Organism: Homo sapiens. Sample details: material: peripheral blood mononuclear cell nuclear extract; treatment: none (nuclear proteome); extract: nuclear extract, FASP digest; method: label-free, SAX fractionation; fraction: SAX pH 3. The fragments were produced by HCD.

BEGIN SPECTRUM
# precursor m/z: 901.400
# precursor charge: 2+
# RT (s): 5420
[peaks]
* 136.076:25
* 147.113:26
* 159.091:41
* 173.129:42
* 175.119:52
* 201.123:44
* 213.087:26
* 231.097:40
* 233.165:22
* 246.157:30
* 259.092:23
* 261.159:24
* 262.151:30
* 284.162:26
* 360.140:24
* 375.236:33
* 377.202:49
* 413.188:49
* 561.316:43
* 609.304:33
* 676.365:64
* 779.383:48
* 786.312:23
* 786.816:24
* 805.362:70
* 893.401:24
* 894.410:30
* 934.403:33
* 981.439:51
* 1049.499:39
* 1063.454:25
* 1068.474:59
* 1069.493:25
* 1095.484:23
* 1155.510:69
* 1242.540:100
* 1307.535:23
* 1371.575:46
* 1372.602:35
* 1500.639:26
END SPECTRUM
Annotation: {"175.12": "y1", "262.15": "y2", "375.24": "y3", "561.32": "y4", "779.38": "y6", "894.41": "y7", "981.44": "y8", "1068.47": "y9", "1155.51": "y10", "1242.54": "y11", "1371.58": "y12", "1500.64": "y13", "201.12": "b2", "284.16": "b3-H2O", "173.13": "a2", "213.09": "int(TE-H2O)", "231.10": "int(TE)", "259.09": "int(EE)", "360.14": "int(TEE)", "159.09": "W immonium"}
Candidates, best first:
* SLTEESSSSDSMWLSR, very strong
Modifications: none | Molecular formula: C73H116N20O31S | Calculated monoisotopic mass: 1800.7836 Da | Cleavages seen: 13 of 15 | From protein: Cohesin subunit SA-2 (STAG2, Q8N3U4) | Position in protein: 1091-1106 | Observed mass: 1800.785 Da